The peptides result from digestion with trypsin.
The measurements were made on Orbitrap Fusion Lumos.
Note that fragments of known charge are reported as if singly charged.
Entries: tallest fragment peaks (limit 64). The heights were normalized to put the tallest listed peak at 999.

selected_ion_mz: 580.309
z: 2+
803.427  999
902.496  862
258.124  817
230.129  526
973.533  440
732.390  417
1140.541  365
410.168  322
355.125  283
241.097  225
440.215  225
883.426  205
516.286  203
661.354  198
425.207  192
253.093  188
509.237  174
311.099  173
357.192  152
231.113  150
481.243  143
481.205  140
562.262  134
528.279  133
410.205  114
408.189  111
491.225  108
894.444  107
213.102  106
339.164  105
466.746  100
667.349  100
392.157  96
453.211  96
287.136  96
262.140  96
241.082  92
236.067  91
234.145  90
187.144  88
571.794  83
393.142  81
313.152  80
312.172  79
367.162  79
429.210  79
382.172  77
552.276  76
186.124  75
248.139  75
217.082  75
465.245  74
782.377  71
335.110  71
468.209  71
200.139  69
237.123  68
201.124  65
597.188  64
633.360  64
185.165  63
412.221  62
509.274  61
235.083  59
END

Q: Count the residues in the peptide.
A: The peptide is 11 residues long.

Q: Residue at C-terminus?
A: Residue: lysine (K).

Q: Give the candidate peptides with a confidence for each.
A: WAVAASQAVEK [almost certain, 99%]

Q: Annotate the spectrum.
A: 230.129 = a2, 258.124 = b2, 287.136 = int(ASQ), 357.192 = b3, 571.794 = precursor-NH3^2+, 661.354 = y6, 732.390 = y7, 803.427 = y8, 902.496 = y9, 973.533 = y10

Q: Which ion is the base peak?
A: The peak at m/z 803.427 belongs to y8, i.e. the last 8 residues (AASQAVEK), charge 1+.

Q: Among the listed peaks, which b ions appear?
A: b2 and b3.